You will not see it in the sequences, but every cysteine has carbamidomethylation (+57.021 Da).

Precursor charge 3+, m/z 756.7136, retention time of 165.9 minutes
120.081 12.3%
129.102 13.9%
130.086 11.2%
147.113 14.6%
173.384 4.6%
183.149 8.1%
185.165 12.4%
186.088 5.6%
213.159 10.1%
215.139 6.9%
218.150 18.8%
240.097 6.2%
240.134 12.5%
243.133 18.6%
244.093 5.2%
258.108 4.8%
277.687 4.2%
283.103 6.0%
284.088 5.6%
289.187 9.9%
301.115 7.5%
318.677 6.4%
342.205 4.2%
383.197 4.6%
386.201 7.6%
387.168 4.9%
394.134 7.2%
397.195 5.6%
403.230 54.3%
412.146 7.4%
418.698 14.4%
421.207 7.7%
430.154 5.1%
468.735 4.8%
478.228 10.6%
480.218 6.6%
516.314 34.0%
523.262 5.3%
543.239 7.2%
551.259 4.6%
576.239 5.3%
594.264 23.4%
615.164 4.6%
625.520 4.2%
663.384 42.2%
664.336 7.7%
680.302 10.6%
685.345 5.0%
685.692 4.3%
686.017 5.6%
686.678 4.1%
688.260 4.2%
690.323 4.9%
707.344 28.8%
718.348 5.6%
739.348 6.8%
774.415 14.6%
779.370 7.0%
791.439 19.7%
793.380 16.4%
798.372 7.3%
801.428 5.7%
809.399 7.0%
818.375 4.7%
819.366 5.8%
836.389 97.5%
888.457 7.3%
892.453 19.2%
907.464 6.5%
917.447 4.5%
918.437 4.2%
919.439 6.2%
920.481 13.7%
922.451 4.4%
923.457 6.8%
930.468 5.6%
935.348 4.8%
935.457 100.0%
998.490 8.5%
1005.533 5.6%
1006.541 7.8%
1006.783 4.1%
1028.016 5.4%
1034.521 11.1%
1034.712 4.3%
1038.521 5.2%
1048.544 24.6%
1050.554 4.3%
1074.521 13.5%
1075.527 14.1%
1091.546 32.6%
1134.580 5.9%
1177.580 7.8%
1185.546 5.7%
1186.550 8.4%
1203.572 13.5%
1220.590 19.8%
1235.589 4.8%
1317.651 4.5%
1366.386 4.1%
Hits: {"[Carbamyl]-LGEHNIEVLEGNEQFINAAK": 0.80}
Precursor neutral mass: 2267.119 Da
Annotated peaks: 147.113 y1; 218.150 y2; 289.187 y3; 403.230 y4; 516.314 y5; 663.384 y6; 791.439 y7; 920.481 y8; 1034.521 y9; 1091.546 y10; 1220.590 y11; 1028.016 y18(2+); 480.218 b4; 594.264 b5; 707.344 b6; 836.389 b7; 418.698 b7(2+); 935.457 b8; 1048.544 b9; 1177.580 b10; 739.348 b13(2+); 130.086 y1-NH3; 386.201 y4-NH3; 774.415 y7-NH3; 1074.521 y10-NH3; 1203.572 y11-NH3; 690.323 b6-NH3; 818.375 b7-H2O; 819.366 b7-NH3; 917.447 b8-H2O; 918.437 b8-NH3; 129.102 a1; 907.464 a8; 185.165 int. VL-CO; 186.088 int. NA; 213.159 int. VL; 215.139 int. IE-CO; 240.097 int. EQ-H2O; 243.133 int. IE; 244.093 int. NE; 258.108 int. EQ; 283.103 int. EGN-H2O; 301.115 int. EGN; 430.154 int. EGNE; 120.081 immonium F; 1075.527 y10-NH3 isotope

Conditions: Conditions of this sample: organism: human gut microbiota; material: fecal microbes (stool). The protein sample was treated with trypsin for digestion. Spectra from Orbitrap Fusion, fragmentation method HCD.